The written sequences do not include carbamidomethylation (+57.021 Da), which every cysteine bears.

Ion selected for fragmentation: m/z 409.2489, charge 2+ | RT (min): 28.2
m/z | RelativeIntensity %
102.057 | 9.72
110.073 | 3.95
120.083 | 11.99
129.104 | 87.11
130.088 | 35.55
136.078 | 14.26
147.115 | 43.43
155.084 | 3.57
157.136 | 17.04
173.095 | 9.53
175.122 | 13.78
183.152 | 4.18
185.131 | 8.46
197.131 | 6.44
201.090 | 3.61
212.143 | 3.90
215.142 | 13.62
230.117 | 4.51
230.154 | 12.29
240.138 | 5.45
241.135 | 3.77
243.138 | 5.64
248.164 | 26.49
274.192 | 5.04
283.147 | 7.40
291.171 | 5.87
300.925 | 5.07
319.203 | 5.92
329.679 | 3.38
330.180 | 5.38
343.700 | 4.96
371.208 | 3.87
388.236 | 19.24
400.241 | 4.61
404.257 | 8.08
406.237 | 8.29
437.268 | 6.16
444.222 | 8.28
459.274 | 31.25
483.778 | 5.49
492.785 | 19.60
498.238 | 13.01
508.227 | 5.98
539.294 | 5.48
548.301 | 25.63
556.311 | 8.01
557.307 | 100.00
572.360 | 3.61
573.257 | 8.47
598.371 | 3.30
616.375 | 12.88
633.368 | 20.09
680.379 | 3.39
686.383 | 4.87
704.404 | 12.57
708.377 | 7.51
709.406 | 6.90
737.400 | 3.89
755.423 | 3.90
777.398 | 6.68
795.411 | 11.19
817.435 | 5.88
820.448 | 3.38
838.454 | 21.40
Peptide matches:
* LATQIGSK, 98%
PTMs: none
Molecular formula: C35H64N10O12
Cleavages seen: 5 of 7
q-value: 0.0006
Source protein: UvrABC system protein A (uvrA, A0A2X0SCH9)
Measured neutral mass: 816.483 Da
Stretches of unproven order: T3-Q4, G6-S7
Fragment matches: y1 at 147.115; y3 at 291.171; y4 at 404.257; y6 at 633.368; y7 at 704.404; b2 at 185.131; y1-H2O at 129.104; y1-NH3 at 130.088; y7-H2O²⁺ at 343.700; a2 at 157.136; prec-H2O²⁺ at 400.241

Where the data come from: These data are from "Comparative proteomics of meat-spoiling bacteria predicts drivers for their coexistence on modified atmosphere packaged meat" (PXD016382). Sample details: material: bacterial cells; medium: meat simulation medium; time: exponential growth phase. Enzyme: trypsin. The instrument in this experiment was Q Exactive HF-X; ions were fragmented by HCD.